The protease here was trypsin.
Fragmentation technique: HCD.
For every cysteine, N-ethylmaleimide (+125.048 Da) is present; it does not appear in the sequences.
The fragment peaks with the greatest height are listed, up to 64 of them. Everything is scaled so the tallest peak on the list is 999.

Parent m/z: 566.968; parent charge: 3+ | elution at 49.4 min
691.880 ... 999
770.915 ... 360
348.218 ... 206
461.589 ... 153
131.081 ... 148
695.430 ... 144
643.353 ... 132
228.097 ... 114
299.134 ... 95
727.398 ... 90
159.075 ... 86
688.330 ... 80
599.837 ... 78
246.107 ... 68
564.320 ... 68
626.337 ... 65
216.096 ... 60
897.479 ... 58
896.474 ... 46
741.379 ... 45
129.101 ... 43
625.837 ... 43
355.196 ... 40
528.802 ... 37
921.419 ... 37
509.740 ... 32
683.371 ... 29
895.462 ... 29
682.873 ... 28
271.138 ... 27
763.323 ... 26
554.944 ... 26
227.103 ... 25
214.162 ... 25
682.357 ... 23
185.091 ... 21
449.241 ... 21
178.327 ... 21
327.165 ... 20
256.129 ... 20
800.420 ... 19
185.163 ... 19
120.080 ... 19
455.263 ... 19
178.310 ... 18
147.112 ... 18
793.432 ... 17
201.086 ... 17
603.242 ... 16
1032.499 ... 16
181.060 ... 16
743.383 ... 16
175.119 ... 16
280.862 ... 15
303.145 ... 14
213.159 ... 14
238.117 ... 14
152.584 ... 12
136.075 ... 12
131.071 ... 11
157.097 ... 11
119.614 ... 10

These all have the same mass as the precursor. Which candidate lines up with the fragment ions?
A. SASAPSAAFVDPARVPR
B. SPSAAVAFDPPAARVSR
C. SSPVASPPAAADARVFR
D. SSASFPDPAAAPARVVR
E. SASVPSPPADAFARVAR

Option A: SASAPSAAFVDPARVPR. Matched b and y ions: 13 for A, 3 for B, 1 for C, 3 for D and 5 for E.

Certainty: 0.99
Fragment matches: 175.12 y1+ | 695.43 y6+ | 348.22 y6++ | 455.26 y8++ | 528.80 y9++ | 564.32 y10++ | 599.84 y11++ | 643.35 y12++ | 691.88 y13++ | 727.40 y14++ | 770.92 y15++ | 159.08 b2+ | 246.11 b3+ | 793.43 y7-NH3+ | 682.87 y13-H2O++ | 683.37 y13-NH3++ | 228.10 b3-H2O+ | 299.13 b4-H2O+ | 131.08 a2+ | 157.10 int PS-CO | 185.09 int PS | 238.12 int SAP-H2O | 256.13 int SAP | 327.17 int ASAP | 120.08 immonium F